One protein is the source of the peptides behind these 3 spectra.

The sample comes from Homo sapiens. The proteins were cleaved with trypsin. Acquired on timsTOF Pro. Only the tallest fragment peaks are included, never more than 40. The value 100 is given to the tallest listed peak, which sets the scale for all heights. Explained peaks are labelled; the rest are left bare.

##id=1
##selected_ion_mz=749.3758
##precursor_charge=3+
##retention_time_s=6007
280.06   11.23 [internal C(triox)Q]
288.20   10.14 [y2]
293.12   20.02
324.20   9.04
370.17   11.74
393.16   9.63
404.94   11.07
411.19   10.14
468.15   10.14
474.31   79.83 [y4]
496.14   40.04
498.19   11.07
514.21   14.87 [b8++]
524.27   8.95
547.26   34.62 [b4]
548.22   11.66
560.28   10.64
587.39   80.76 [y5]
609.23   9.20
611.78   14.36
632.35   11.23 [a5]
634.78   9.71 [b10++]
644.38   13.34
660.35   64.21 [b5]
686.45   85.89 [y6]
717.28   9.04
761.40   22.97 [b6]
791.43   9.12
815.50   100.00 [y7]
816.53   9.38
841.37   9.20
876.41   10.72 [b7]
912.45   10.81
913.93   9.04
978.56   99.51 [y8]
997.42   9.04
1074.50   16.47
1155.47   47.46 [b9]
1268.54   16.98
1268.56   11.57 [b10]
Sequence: DRFQLTDC(triox)QIYEVLSVIR, very likely

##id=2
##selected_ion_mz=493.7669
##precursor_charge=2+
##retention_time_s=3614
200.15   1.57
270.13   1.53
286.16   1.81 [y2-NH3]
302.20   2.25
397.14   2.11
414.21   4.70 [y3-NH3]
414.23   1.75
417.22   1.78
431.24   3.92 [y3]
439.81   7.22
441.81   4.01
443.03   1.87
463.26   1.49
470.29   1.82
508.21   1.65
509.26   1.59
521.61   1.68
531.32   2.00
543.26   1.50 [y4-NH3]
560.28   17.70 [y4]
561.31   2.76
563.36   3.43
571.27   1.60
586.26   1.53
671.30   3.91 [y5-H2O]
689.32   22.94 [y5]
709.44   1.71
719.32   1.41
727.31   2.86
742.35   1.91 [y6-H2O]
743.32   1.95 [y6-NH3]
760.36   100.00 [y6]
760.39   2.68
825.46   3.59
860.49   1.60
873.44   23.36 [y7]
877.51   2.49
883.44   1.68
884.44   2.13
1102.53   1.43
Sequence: IIAEEQQR, near certain

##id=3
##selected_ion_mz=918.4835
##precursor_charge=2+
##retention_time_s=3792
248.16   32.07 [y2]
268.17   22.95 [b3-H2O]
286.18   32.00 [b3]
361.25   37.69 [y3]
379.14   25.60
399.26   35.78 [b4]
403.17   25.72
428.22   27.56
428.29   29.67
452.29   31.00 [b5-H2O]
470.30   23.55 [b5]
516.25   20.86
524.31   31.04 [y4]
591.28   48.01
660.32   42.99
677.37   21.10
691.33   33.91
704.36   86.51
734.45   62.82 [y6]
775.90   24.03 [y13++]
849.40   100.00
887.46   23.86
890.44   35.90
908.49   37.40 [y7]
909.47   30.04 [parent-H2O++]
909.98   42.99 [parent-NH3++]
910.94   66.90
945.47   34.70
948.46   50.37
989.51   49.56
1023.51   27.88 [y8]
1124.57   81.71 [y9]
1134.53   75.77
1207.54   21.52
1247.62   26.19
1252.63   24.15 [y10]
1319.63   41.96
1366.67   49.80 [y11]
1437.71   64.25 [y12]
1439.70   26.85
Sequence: AITIANQTN(deam)C(pam)PLYITK, near certain

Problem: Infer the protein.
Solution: Dihydropyrimidinase-related protein 2 (DPYSL2, Q16555).

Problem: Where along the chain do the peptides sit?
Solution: DRFQLTDCQIYEVLSVIR (172-189), IIAEEQQR (204-211), AITIANQTNCPLYITK (239-254).

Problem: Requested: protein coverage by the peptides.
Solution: Covered residues: 42/572 (7%).